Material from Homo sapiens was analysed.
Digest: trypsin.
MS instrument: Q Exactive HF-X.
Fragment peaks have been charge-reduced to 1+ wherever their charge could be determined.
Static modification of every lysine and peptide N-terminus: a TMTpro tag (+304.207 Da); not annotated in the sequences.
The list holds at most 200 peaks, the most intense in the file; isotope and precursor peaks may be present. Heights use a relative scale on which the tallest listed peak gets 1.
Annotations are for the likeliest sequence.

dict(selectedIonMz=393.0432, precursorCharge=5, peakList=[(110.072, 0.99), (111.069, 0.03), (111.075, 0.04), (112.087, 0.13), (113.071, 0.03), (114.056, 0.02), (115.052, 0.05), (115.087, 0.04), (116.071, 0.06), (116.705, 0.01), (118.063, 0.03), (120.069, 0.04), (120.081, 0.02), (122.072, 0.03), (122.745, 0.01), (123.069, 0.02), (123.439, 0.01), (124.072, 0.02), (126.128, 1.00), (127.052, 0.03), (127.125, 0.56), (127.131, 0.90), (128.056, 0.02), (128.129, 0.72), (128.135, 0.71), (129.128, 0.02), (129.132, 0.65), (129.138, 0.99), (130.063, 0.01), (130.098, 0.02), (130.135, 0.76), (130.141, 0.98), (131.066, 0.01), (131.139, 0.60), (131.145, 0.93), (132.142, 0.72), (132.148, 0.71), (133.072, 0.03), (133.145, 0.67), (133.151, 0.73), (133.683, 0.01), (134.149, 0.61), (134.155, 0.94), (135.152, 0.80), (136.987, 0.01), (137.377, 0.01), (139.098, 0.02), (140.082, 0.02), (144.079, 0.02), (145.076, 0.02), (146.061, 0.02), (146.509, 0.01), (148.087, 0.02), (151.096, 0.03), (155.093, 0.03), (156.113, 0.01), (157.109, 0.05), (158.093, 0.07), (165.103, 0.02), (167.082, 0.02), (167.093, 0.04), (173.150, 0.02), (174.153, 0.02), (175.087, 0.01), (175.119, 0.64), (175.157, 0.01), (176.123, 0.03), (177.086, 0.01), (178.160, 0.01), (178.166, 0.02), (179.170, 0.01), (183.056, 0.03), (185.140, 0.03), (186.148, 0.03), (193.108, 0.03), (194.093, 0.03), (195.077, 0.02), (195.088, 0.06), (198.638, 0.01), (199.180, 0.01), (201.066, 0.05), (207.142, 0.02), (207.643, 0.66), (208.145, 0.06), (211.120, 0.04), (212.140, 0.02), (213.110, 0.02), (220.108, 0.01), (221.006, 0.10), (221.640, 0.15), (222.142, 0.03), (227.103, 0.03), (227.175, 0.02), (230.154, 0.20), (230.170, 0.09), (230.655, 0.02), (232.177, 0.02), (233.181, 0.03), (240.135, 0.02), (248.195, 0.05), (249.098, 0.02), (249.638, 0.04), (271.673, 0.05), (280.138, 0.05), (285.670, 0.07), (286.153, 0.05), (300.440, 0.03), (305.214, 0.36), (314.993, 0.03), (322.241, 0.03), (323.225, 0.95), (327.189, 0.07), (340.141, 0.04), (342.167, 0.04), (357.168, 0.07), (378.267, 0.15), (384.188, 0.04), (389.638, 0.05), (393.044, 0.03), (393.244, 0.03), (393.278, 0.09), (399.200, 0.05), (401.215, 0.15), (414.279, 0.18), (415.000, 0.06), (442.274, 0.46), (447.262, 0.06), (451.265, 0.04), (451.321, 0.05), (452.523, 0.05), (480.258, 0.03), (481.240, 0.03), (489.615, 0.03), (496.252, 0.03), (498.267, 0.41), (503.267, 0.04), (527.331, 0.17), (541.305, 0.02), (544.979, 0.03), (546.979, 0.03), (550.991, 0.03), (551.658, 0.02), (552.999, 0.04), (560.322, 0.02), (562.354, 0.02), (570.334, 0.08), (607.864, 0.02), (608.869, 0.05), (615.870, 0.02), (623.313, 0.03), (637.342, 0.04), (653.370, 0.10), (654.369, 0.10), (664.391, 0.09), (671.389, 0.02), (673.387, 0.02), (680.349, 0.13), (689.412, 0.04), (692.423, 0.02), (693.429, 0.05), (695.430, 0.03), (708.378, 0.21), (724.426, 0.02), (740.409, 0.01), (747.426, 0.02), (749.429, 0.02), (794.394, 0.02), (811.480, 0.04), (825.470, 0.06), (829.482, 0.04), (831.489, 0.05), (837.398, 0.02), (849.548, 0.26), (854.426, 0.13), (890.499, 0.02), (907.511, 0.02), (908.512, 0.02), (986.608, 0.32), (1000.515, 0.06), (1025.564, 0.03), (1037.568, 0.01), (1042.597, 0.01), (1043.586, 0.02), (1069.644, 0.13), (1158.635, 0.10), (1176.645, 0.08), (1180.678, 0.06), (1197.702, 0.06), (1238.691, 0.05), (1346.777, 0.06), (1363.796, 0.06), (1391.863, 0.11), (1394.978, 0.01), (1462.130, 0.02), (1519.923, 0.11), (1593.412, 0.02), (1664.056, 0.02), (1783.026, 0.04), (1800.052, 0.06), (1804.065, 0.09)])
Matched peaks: 110.07 [immonium H], 111.08 [immonium H isotope], 120.08 [immonium F], 126.13 [reporter ion], 127.13 [reporter ion], 127.13 [reporter ion], 128.13 [reporter ion], 128.14 [reporter ion], 129.13 [reporter ion], 129.13 [reporter ion], 129.14 [reporter ion], 130.14 [reporter ion], 130.14 [reporter ion], 131.14 [reporter ion], 131.15 [reporter ion], 132.14 [reporter ion], 132.15 [reporter ion], 133.15 [reporter ion], 133.15 [reporter ion], 134.15 [reporter ion], 134.16 [reporter ion], 135.15 [reporter ion], 221.64 [b1 2+], 222.14 [b1 2+ isotope], 285.67 [b2 2+], 305.21 [cleaved tag], 327.19 [b3-H2O 2+], 389.64 [precursor-NH3 5+], 393.04 [precursor 5+], 393.24 [precursor 5+ isotope], 414.28 [a1], 442.27 [b1], 451.32 [y1], 570.33 [b2], 653.37 [b3-H2O], 671.39 [b3], 693.43 [KIM[Oxidation] internal], 747.43 [b7-NH3 2+], 1346.78 [b6-NH3], 1363.80 [b6], 1391.86 [y6], 1519.92 [y7]
Peptide candidates:
* HQTKIM[Oxidation]FK, 0.75
Precursor neutral mass: 1960.180 Da